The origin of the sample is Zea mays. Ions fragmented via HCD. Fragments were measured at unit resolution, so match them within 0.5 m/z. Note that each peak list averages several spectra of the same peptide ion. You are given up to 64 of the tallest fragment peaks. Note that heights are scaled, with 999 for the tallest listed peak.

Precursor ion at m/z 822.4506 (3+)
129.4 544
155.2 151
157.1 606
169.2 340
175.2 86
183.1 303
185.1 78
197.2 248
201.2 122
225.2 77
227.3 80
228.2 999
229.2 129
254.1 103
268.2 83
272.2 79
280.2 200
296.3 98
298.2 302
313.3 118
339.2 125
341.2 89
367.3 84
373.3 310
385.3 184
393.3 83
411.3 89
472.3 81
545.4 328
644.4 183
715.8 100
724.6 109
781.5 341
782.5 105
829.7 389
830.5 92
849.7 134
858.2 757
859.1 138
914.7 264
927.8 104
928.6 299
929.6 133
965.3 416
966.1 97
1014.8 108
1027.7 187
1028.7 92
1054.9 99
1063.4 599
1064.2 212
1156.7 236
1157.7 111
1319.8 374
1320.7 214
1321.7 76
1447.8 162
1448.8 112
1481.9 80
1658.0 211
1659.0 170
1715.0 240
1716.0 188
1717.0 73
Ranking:
  GVALPVTLGPLQYEVFHVC(cam)PLR (0.99)
Modifications: carbamidomethylation on C19
Formula: C115H181N29O29S
Calculated mass: 2464.3301 Da
Intensity explained: 62%
Order not fixed by the main ion series: G1-A3, P10-L11, P20-L21
Labelled peaks: 228.2: b3, 858.2: y14^2+, 157.1: b2 or y1-18, 1063.4: y18^2+, 965.3: y16^2+, 829.7: y13^2+, 1319.8: y10, 781.5: y6, 545.4: y4, 928.6: y7, 914.7: y15^2+, 1715.0: y14, 1156.7: y9, 1320.7: y10 13C, 1658.0: y13, 1716.0: y14 13C, 1027.7: y8, 385.3: y3, 644.4: y5, 1659.0: y13 13C, 1447.8: y11, 929.6: y7 13C, 1448.8: y11 13C, 1157.7: y9 13C, 724.6: y11^2+, 1014.8: y17^2+, 782.5: y6 13C, 1028.7: y8 13C, 341.2: b4, 175.2: y1